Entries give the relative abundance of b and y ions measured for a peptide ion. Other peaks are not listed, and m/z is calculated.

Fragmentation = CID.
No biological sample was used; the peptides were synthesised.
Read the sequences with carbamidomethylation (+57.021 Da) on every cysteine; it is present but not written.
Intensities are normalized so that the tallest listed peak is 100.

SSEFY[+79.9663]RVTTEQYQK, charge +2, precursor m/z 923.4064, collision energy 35
275.171 (I=5) [y2], 438.235 (I=24) [y3], 451.182 (I=2) [b4], 475.194 (I=2) [b7²⁺], 525.718 (I=1) [b8²⁺], 566.293 (I=38) [y4], 576.242 (I=1) [b9²⁺], 640.763 (I=4) [b10²⁺]
694.212 (I=3) [b5], 695.336 (I=46) [y5], 698.319 (I=7) [y10²⁺], 704.793 (I=8) [b11²⁺], 771.853 (I=43) [y11²⁺], 786.324 (I=11) [b12²⁺], 796.384 (I=62) [y6], 836.374 (I=13) [y12²⁺]
850.313 (I=48) [b6], 879.890 (I=20) [y13²⁺], 897.431 (I=59) [y7], 949.382 (I=33) [b7], 996.500 (I=28) [y8], 1050.429 (I=27) [b8], 1151.477 (I=10) [b9], 1152.601 (I=12) [y9]
1280.520 (I=100) [b10], 1395.630 (I=5) [y10], 1408.578 (I=58) [b11], 1542.699 (I=2) [y11], 1571.641 (I=50) [b12], 1699.700 (I=25) [b13]

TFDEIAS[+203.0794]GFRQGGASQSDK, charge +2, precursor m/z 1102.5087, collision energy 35
349.172 (I=12) [y3], 364.150 (I=6) [b3], 477.230 (I=7) [y4], 493.193 (I=10) [b4], 564.262 (I=33) [y5], 606.277 (I=11) [b5], 619.300 (I=4) [y12²⁺], 635.299 (I=6) [y6]
677.314 (I=12) [b6], 692.321 (I=9) [y7], 728.341 (I=7) [b11²⁺], 749.342 (I=32) [y8], 756.852 (I=3) [b12²⁺], 764.355 (I=13) [y13²⁺], 785.363 (I=1) [b13²⁺], 820.881 (I=48) [b14²⁺]
856.416 (I=22) [y15²⁺], 877.401 (I=81) [y9], 920.937 (I=100) [y16²⁺], 928.427 (I=95) [b16²⁺], 1024.447 (I=4) [b8], 1033.502 (I=39) [y10], 1171.515 (I=4) [b9], 1180.571 (I=10) [y11]
1237.592 (I=41) [y12], 1327.616 (I=16) [b10], 1455.675 (I=17) [b11], 1512.697 (I=7) [b12], 1527.703 (I=15) [y13], 1569.718 (I=2) [b13], 1598.740 (I=16) [y14], 1640.755 (I=14) [b14]
1711.825 (I=2) [y15], 1727.787 (I=7) [b15], 1855.846 (I=75) [b16], 1942.878 (I=6) [b17], 1955.894 (I=1) [y17]

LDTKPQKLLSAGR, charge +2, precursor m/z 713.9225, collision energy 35
303.178 (I=1) [y3], 330.166 (I=2) [b3], 390.210 (I=5) [y4], 485.296 (I=21) [y9²⁺], 503.294 (I=6) [y5], 549.343 (I=9) [y10²⁺], 598.356 (I=2) [b11²⁺], 599.867 (I=100) [y11²⁺]
616.378 (I=8) [y6], 657.380 (I=6) [y12²⁺], 683.372 (I=4) [b6], 744.473 (I=5) [y7], 811.467 (I=2) [b7], 872.531 (I=3) [y8], 924.551 (I=3) [b8], 969.584 (I=97) [y9]
1037.635 (I=2) [b9], 1097.679 (I=1) [y10], 1252.726 (I=1) [b12]

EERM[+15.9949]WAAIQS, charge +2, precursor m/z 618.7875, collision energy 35
234.108 (I=22) [y2], 347.193 (I=12) [y3], 415.194 (I=12) [b3], 418.230 (I=6) [y4], 445.695 (I=5) [b7²⁺], 489.267 (I=5) [y5], 489.745 (I=2) [y8²⁺], 502.237 (I=33) [b8²⁺]
554.266 (I=3) [y9²⁺], 562.229 (I=3) [b4], 566.266 (I=100) [b9²⁺], 675.346 (I=2) [y6], 748.308 (I=6) [b5], 819.345 (I=17) [b6], 890.383 (I=30) [b7], 978.483 (I=1) [y8]
1003.467 (I=57) [b8]

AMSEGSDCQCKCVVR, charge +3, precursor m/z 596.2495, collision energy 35
175.119 (I=2) [y1], 203.085 (I=3) [b2], 290.117 (I=1) [b3], 555.254 (I=5) [y8²⁺], 612.768 (I=2) [y9²⁺], 656.284 (I=2) [y10²⁺], 684.794 (I=23) [y11²⁺], 749.316 (I=9) [y12²⁺]
792.832 (I=100) [y13²⁺]

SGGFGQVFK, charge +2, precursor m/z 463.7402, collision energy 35
145.061 (I=8) [b2], 147.113 (I=10) [y1], 202.082 (I=12) [b3], 261.158 (I=2) [y4²⁺], 294.181 (I=37) [y2], 349.151 (I=26) [b4], 363.203 (I=4) [y6²⁺], 391.713 (I=25) [y7²⁺]
393.250 (I=15) [y3], 406.172 (I=3) [b5], 420.224 (I=5) [y8²⁺], 521.308 (I=7) [y4], 534.231 (I=5) [b6], 578.330 (I=100) [y5], 633.299 (I=17) [b7], 725.398 (I=19) [y6]
780.367 (I=19) [b8], 782.420 (I=44) [y7], 839.441 (I=4) [y8]

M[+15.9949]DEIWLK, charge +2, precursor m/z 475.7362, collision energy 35
147.113 (I=25) [y1], 260.197 (I=60) [y2], 263.070 (I=55) [b2], 344.705 (I=5) [y5²⁺], 392.112 (I=55) [b3], 446.276 (I=100) [y3], 505.196 (I=30) [b4], 559.360 (I=65) [y4]
688.403 (I=80) [y5], 691.276 (I=30) [b5], 803.430 (I=35) [y6], 804.360 (I=40) [b6]

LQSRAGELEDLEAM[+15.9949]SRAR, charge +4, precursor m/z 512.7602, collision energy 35
242.150 (I=4) [b2], 243.145 (I=1) [b4²⁺], 354.185 (I=5) [y6²⁺], 371.696 (I=2) [b7²⁺], 418.706 (I=7) [y7²⁺], 428.238 (I=2) [b8²⁺], 436.219 (I=4) [y11³⁺], 475.248 (I=6) [y8²⁺]
479.233 (I=1) [y12³⁺], 485.283 (I=1) [b4], 492.759 (I=5) [b9²⁺], 532.761 (I=20) [y9²⁺], 550.273 (I=3) [b10²⁺], 573.953 (I=1) [y15³⁺], 597.283 (I=26) [y10²⁺], 602.964 (I=100) [y16³⁺]
645.650 (I=28) [y17³⁺], 653.825 (I=5) [y11²⁺], 742.384 (I=3) [b7], 855.468 (I=1) [b8]